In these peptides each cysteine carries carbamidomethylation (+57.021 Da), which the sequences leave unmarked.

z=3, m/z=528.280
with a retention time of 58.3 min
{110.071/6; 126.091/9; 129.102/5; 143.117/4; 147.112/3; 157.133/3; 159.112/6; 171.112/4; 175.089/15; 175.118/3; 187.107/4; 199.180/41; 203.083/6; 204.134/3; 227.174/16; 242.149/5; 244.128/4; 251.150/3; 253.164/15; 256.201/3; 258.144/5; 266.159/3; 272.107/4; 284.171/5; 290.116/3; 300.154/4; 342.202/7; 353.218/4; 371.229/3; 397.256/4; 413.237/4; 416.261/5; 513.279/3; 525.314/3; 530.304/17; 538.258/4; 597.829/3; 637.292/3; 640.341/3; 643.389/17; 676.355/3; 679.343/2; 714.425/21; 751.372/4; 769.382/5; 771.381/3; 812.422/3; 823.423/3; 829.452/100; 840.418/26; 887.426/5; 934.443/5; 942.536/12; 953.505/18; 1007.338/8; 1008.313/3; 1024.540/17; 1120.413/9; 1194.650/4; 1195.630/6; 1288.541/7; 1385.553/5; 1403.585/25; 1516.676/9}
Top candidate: AMSVGLALAEDHLAGK (99%)
Formula: C68H115N19O22S | Calculated monoisotopic mass: 1581.8185 Da | Matched intensity: 26% | Backbone bonds with an ion: 11 of 15 | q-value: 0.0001 | Protein match: Transketolase (tkt, P66962) | Protein positions: 122-137 | Protein's organism: Staphylococcus aureus | Observed mass: 1581.818 Da | Residues whose order the peaks leave open: A1-M2, G5-L6, H12-A14
Fragment assignments:
| m/z | ion |
|---|---|
| 110.071 | imm(H) |
| 129.102 | y_1-H2O |
| 147.112 | y_1 |
| 175.089 | a_2 |
| 187.107 | y_2-NH3 |
| 203.083 | b_2 |
| 204.134 | y_2 |
| 242.149 | internal GLA |
| 244.128 | internal SVG |
| 258.144 | y_3-NH3 |
| 272.107 | b_3-H2O |
| 290.116 | b_3 |
| 371.229 | y_4-NH3 |
| 525.314 | y_5 |
| 597.829 | y_12 2+ |
| 640.341 | y_6 |
| 751.372 | y_7-H2O |
| 769.382 | y_7 |
| 840.418 | y_8 |
| 953.505 | y_9 |
| 1024.540 | y_10 |
| 1194.650 | y_12 |

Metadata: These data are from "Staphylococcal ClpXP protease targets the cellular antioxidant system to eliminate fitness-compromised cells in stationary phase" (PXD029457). Biological source: Staphylococcus aureus. Peptides were produced with trypsin as the protease. The instrument used was Orbitrap Fusion Lumos.